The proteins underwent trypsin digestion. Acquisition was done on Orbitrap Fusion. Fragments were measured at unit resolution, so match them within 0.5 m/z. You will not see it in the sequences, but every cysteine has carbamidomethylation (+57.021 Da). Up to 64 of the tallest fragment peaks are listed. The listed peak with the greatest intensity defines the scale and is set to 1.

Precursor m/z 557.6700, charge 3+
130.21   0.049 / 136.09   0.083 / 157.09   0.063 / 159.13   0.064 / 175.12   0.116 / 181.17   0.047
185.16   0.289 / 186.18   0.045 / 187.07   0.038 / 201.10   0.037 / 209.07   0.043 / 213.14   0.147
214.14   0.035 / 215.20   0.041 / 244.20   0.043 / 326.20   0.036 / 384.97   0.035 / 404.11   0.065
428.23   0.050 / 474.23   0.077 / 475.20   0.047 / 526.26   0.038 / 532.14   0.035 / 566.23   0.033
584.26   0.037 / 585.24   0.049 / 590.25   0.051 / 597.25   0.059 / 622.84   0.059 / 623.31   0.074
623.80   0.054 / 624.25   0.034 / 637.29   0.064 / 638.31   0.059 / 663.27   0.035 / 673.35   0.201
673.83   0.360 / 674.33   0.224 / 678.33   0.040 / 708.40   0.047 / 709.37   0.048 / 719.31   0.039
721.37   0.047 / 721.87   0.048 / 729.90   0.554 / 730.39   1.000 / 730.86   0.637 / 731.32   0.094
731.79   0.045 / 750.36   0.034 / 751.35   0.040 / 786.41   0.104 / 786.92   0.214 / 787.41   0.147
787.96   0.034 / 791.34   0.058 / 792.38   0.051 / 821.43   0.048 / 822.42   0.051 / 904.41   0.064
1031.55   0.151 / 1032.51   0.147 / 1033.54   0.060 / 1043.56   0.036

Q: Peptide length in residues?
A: Its length is 15 residues.

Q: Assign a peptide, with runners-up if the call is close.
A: VLITGRPLALYGIER
P(correct): 0.99

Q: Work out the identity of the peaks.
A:
- Y immonium, 136.09
- y1-H2O, 157.09
- y1, 175.12
- a2, 185.16
- y3++, 209.07
- b2, 213.14
- b3, 326.20
- y4, 474.23
- y11++, 622.84
- y5, 637.29
- y12++, 673.83
- y13++, 730.39
- y6, 750.36
- y14++, 786.92
- y7, 821.43
- y9, 1031.55

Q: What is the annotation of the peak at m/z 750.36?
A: The peak at m/z 750.36 belongs to y6, i.e. the last 6 residues (LYGIER), charge 1+.

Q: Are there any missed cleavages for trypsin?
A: Missed sites: 0.